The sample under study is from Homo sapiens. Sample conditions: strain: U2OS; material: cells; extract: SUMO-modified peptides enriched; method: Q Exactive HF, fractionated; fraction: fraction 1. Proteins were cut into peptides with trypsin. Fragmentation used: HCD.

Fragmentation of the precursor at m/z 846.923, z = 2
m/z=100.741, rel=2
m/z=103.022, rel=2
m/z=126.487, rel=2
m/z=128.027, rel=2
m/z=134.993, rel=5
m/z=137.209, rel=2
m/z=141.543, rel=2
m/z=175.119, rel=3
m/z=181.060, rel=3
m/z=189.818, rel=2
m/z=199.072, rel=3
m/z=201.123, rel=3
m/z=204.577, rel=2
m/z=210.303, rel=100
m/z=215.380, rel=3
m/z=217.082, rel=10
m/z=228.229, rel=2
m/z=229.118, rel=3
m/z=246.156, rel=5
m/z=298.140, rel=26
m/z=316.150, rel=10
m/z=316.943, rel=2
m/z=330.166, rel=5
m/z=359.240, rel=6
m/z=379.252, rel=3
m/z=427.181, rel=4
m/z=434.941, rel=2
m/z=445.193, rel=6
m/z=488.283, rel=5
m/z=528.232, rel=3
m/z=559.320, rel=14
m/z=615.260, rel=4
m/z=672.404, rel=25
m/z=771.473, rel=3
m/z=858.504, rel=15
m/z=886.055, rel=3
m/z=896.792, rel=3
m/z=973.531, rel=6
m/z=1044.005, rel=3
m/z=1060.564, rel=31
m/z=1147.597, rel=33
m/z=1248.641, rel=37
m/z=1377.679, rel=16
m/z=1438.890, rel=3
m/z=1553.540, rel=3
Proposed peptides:
  DTVETSSDSVIAEIAR	high, 99%
Formula: C69H117N19O30 | Calculated monoisotopic mass: 1691.8214 Da | Share of listed intensity explained: 64% | Backbone bonds with an ion: 14 of 15 | Taxon: Homo sapiens | Residues whose order the peaks leave open: D1-T2
Interpreted peaks: 1248.64 y12 | 1147.60 y11 | 1060.56 y10 | 298.14 b3-H2O | 672.40 y6 | 1377.68 y13 | 858.50 y8 | 559.32 y5 | 217.08 b2 | 316.15 b3 | 359.24 y3 | 973.53 y9 | 445.19 b4 | 488.28 y4 | 246.16 y2 | 330.17 int. TVE | 427.18 b4-H2O | 615.26 b6-H2O | 229.12 int. VE | 175.12 y1 | 528.23 b5-H2O | 771.47 y7 | 199.07 b2-H2O | 201.12 int. TV